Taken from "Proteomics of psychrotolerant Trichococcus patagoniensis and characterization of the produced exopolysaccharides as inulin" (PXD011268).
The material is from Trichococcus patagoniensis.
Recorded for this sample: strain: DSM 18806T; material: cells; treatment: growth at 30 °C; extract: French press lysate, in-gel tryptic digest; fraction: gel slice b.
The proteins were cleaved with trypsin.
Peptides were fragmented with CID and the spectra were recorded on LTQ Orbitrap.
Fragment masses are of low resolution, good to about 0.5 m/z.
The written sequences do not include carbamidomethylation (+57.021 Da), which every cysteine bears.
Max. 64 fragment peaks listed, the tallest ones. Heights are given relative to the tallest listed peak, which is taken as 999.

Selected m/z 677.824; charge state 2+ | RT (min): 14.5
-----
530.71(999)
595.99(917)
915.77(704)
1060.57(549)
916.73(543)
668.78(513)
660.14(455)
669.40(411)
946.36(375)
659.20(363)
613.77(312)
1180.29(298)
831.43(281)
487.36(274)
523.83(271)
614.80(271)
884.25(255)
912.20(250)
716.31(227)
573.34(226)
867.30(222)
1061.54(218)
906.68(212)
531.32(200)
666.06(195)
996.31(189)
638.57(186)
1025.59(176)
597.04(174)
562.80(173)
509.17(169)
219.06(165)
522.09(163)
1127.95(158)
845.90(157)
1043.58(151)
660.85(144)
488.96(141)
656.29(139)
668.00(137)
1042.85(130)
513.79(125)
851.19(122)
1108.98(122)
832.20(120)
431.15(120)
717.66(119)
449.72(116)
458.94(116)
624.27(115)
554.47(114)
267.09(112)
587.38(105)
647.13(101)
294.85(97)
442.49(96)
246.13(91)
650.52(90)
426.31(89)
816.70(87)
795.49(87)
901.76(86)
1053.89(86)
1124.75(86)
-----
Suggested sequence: YMNDDTQKLAR (prob. 99%)
Calculated mass: 1353.6347 Da
Matched intensity: 36%
Backbone bonds with an ion: 9 of 10
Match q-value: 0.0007
Protein match: Phosphoserine phosphatase (C8U37_11423, A0A2T5IHH9)
Residues: 350-360
Neutral mass: 1353.633 Da
Residues the ladder does not order: T6-Q7
Fragment ions:
y2	246.13
y4	487.36
y6	716.31
y7	831.43
y8	946.36
y9	1060.57
y9^2	530.71
y10^2	595.99
b2	294.85
b8	996.31
b10	1180.29
b7-NH3	851.19
a2	267.09
prec-H2O^2	668.78
y9 iso1	1061.54